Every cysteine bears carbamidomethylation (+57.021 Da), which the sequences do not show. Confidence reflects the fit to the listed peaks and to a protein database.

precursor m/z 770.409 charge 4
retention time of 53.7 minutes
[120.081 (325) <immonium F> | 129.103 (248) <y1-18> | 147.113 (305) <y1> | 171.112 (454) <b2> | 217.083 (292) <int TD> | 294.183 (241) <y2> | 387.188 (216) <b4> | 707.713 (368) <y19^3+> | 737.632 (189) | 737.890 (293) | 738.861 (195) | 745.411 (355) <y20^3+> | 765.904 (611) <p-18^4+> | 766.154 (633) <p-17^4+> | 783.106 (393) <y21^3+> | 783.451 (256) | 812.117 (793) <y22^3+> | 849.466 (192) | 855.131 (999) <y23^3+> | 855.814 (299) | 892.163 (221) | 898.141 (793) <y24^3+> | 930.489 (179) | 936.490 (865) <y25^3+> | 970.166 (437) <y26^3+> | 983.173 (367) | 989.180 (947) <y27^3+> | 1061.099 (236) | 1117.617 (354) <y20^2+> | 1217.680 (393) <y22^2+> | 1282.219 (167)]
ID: LGTDEESILTLLTSRSNAQRQEISAAFK [0.90]
Modified residues: none
Chemical formula: C131H220N38O47
Calculated monoisotopic mass: 3077.5993 Da
Bond coverage: 11 of 27
Protein: Annexin A5 (ANXA5, P08758)
Location: 31-58
Organism: Homo sapiens
Stretches of unproven order: T10-A26

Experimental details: Taxon: Homo sapiens. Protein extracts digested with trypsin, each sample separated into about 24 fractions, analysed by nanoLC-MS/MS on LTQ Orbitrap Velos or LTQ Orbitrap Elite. Frag. method: HCD.